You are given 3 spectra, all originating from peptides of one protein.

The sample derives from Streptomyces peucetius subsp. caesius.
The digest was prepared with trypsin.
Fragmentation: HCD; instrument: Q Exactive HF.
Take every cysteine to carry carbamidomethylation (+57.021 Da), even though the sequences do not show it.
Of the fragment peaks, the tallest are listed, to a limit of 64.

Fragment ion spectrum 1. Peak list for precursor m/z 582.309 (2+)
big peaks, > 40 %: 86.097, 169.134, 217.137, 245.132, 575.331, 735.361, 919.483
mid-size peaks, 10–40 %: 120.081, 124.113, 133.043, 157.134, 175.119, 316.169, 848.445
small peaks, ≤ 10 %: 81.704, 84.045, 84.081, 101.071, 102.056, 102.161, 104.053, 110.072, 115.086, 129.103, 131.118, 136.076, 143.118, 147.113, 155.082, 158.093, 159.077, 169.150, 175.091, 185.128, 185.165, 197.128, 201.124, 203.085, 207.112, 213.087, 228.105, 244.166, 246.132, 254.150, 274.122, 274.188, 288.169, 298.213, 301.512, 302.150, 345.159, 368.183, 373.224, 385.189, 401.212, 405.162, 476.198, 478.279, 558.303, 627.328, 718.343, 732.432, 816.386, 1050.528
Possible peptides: {"LMALCPGFVR": "near certain"}
Marked peaks:
- imm. L/I, 86.097
- imm. M, 104.053
- imm. F, 120.081
- imm. C(cam), 133.043
- int(PG), 155.082
- int(AL-28), 157.134
- y1-17, 158.093
- int(MA-28), 175.091
- y1, 175.119
- int(AL), 185.128
- int(MA), 203.085
- a2, 217.137
- b2, 245.132
- int(LC), 274.122
- y2, 274.188
- y5^2+, 288.169
- int(PGF), 302.150
- b3, 316.169
- int(ALC), 345.159
- y6^2+, 368.183
- int(MALC), 476.198
- y4, 478.279
- y5-17, 558.303
- y5, 575.331
- y6, 735.361
- y7, 848.445
- y8, 919.483
- y9, 1050.528

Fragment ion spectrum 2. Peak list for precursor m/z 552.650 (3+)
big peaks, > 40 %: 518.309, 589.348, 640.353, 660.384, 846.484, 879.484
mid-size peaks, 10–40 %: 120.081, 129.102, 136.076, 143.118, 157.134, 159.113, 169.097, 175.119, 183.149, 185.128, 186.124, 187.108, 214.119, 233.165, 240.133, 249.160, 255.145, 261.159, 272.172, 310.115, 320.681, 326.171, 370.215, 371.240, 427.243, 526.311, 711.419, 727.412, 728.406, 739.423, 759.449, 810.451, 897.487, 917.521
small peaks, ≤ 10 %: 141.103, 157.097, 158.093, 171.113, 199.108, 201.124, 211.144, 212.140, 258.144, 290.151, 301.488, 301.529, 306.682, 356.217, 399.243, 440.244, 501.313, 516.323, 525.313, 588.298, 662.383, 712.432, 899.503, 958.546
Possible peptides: {"GRGGVVNVASVAAFVPR": "near certain"}
Marked peaks:
- imm. F, 120.081
- int(GV-28), 129.102
- int(VA-28), 143.118
- int(GV), 157.097
- y1-17, 158.093
- int(SV-28), 159.113
- int(SV-18), 169.097
- int(VA), 171.113
- y1, 175.119
- y3^2+, 186.124
- int(SV), 187.108
- int(VN), 214.119
- int(VAS-18), 240.133
- y2-17, 255.145
- int(VAS), 258.144
- y2, 272.172
- int(AAF), 290.151
- b7^2+, 320.681
- b8^2+, 370.215
- y3, 371.240
- a5, 399.243
- b5, 427.243
- b10-18^2+, 440.244
- y4, 518.309
- b6, 526.311
- y5, 589.348
- b7, 640.353
- y6, 660.384
- b8, 739.423
- y7, 759.449
- b9, 810.451
- y8, 846.484
- b10-18, 879.484
- b10, 897.487
- y9-18, 899.503
- y9, 917.521

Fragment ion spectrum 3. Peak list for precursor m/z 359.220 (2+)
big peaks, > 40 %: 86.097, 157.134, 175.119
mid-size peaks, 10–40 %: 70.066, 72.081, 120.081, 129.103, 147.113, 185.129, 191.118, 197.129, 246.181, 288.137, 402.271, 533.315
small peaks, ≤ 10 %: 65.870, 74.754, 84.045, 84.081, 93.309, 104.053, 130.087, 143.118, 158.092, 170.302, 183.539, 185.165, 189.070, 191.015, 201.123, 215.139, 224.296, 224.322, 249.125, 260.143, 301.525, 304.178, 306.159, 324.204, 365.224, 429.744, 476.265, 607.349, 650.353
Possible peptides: {"ALMGVVK": "very likely"}
Marked peaks:
- imm. V, 72.081
- imm. K-17, 84.081
- imm. L/I, 86.097
- imm. M, 104.053
- y1-18, 129.103
- y1-17, 130.087
- y1, 147.113
- a2, 157.134
- b2, 185.129
- int(MG), 189.070
- y2, 246.181
- int(MGV), 288.137
- y4, 402.271
- y5, 533.315

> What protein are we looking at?
SDR family oxidoreductase (OGH68_21850, A0ABY6ICB5).

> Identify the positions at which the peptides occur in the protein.
GRGGVVNVASVAAFVPR (129-145), LMALCPGFVR (173-182), ALMGVVK (230-236).

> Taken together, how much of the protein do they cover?
Coverage by residue: 34 of 257 (13%).